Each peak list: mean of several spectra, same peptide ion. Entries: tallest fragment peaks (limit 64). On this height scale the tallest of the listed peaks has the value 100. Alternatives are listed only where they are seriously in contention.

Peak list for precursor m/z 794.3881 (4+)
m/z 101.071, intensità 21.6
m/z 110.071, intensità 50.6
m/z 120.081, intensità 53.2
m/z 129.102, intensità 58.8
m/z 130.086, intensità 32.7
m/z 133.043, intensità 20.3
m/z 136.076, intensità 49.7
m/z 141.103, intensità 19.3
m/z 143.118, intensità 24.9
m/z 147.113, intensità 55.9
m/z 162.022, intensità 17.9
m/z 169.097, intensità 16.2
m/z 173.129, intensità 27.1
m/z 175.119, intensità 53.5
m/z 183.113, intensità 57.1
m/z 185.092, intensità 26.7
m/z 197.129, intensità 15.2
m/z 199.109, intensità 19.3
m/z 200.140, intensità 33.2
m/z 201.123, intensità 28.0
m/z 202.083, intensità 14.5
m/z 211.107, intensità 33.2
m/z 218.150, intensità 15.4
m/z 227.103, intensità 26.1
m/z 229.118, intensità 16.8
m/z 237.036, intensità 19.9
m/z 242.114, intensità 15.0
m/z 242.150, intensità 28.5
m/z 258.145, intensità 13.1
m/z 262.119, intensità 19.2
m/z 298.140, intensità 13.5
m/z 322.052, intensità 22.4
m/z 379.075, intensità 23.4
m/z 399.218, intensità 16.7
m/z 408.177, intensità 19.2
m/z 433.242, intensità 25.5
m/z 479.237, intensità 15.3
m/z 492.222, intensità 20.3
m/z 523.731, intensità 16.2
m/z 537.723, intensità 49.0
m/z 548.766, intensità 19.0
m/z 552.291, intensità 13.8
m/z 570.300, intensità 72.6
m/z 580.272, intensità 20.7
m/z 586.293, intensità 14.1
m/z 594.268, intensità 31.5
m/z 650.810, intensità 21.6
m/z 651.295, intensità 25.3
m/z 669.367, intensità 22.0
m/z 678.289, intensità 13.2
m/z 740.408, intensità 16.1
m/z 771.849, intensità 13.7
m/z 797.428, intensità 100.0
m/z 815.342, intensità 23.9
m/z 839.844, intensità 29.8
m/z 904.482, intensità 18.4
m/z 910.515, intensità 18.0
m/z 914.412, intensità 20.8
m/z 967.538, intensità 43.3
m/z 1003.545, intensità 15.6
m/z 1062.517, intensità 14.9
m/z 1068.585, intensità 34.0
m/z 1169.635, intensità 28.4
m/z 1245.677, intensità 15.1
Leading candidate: INPEANHEHVC[Carbamidomethyl]LLGC[Hex]GVTTGIGAVHNTAK - strong
Modified residues: carbamidomethylation on C11 and a hexose on C15 | Formula: C133H216N40O46S2 | Monoisotopic mass: 3173.5234 Da | Cleavages seen: 12 of 28 | From protein: S-(hydroxymethyl)glutathione dehydrogenase (frmA, P25437) | Order not fixed by the main ion series: I1-C11, L12-V17, N26-T27
Annotation: {"797.43": "y8", "570.30": "y5", "129.10": "y1-H2O", "147.11": "y1", "110.07": "immonium H", "967.54": "y10", "1068.59": "y11", "211.11": "b2-NH3", "200.14": "a2", "130.09": "y1-NH3", "242.15": "internal IGA", "1169.64": "y12", "201.12": "y2-NH3", "433.24": "y4", "651.30": "b11++", "669.37": "y6", "133.04": "immonium C(cam)", "910.52": "y9", "399.22": "y8++", "740.41": "y7", "218.15": "y2", "552.29": "y5-H2O", "298.14": "internal PEA", "678.29": "internal PEANHE", "258.15": "internal GVT"}

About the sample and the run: Taxonomy: Escherichia coli. Fragmentation: HCD.